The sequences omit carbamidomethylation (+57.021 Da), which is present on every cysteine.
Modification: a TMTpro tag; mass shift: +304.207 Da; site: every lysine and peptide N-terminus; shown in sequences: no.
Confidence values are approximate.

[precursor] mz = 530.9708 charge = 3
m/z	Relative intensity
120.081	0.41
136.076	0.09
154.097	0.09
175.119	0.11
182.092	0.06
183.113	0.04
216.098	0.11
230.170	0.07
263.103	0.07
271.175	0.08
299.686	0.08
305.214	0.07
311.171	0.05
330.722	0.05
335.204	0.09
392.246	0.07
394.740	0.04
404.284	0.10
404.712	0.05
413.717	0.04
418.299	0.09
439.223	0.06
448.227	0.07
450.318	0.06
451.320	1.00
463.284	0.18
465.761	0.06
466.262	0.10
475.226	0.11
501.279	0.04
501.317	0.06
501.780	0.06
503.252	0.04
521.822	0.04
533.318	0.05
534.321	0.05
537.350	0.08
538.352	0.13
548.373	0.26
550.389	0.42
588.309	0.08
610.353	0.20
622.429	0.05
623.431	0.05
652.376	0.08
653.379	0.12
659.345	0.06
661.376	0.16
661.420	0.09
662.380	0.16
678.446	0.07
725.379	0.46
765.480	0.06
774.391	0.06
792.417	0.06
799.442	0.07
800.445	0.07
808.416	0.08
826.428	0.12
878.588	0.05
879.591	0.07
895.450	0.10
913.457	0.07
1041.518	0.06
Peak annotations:
  451.320 y(1)+ +K
  550.389 y(2)+ +V
  678.446 y(3)+ +Q
  765.480 y(4)+ +S
  392.246 b(1)+ +S
  463.284 b(2)+ +A
  610.353 b(3)+ +F
  725.379 b(4)+ +D
  826.428 b(5)+ +T
  913.457 b(6)+ +S
  1041.518 b(7)+ +Q
  661.420 y(3)-NH3+
  808.416 b(5)-H2O+
  895.450 b(6)-H2O+
  216.098 SQ internal
  263.103 FD internal
  120.081 imm(F)
  305.214 tag ion
Assignment: SAFDTSQVK
ID confidence: 99%
Modified residues: only the fixed ones
Molecular formula: C58[13C]14H117N13[15N]4O22
Theoretical neutral mass: 1589.8910 Da
Protein: Spectrin alpha chain, non-erythrocytic 1 (Sptan1, P16546)
Residues: 1728-1736
Peptide ends: one end was not made by the enzyme
Order not shown by the fragments: none

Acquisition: The biological source of the sample is Mus musculus. The sample: extract: streptavidin-enriched biotinylated proteins; fraction: fraction 7. The digesting enzyme was trypsin. Fragmentation = HCD.